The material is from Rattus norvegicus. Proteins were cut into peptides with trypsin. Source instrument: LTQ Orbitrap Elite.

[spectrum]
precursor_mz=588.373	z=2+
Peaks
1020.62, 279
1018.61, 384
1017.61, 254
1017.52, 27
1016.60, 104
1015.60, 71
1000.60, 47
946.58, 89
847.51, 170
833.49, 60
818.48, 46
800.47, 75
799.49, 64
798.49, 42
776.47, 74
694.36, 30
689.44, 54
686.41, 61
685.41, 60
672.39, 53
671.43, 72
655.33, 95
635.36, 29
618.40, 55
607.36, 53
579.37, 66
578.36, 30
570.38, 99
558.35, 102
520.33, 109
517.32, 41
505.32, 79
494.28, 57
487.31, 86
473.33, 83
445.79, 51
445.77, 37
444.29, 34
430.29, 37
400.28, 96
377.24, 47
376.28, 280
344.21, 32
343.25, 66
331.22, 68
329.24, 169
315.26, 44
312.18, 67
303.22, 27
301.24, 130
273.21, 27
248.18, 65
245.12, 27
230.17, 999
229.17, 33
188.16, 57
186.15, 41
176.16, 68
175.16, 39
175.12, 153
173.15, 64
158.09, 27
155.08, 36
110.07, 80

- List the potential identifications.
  {"(+229.16)-VASALEK(+229.16)": "99%"}

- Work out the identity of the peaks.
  [(376.28, "y1"), (505.32, "y2"), (618.40, "y3"), (689.44, "y4"), (776.47, "y5"), (847.51, "y6"), (329.24, "b1"), (400.28, "b2"), (487.31, "b3"), (558.35, "b4"), (671.43, "b5"), (800.47, "b6"), (301.24, "a1"), (579.37, "p-H2O++"), (230.17, "cleaved tag")]

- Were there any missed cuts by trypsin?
  The peptide contains none.